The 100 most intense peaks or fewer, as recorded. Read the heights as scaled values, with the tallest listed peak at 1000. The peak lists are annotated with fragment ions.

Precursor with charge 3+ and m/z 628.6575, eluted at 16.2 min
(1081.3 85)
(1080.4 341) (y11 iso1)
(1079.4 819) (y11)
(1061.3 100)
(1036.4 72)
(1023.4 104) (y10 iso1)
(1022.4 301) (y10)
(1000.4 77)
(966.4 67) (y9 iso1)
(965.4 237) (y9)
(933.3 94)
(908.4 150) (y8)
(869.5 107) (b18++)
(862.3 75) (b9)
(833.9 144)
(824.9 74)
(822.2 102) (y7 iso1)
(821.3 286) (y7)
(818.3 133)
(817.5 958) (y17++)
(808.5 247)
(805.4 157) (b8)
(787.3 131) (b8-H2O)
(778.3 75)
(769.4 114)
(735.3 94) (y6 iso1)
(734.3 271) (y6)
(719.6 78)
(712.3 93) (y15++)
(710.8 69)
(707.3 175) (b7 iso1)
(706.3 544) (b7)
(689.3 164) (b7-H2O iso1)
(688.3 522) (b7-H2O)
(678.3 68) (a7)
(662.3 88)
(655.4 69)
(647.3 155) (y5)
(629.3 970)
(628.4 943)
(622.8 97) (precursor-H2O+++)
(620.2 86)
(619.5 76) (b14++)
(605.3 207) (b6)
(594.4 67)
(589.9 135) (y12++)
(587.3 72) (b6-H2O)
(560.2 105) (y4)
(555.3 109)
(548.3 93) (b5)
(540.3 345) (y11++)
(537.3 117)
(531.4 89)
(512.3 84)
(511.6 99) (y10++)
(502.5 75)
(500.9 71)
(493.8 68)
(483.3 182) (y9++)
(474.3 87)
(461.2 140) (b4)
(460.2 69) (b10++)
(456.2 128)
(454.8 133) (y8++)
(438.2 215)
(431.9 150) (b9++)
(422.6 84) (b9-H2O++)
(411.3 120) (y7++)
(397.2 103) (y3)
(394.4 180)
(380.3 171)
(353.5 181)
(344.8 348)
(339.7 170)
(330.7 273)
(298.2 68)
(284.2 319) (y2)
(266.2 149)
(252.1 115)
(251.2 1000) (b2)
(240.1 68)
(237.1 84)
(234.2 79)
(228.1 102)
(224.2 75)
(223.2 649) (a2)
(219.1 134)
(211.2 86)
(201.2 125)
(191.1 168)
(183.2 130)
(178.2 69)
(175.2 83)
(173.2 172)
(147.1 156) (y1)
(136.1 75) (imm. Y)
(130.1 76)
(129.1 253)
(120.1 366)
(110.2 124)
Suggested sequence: HLPLSGTVGGGSSSSYLHK - 99%
Mods: none | Elemental formula: C82H130N24O27 | Monoisotopic mass: 1882.9537 Da | Matched intensity: 55% | Backbone bonds with an ion: 16 of 18 | From protein: RE24907p (Saf-B, Q8IGV1) | Measured neutral mass: 1882.951 Da | Residues the ladder does not order: H1-L2, P3-L4

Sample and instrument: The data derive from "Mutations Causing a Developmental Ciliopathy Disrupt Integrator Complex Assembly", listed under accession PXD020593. The study covers Drosophila melanogaster and Homo sapiens. Sample details: strain: S2. Enzyme: trypsin. The mass spectrometer was Orbitrap Fusion. Fragment m/z values are accurate only to about 0.5.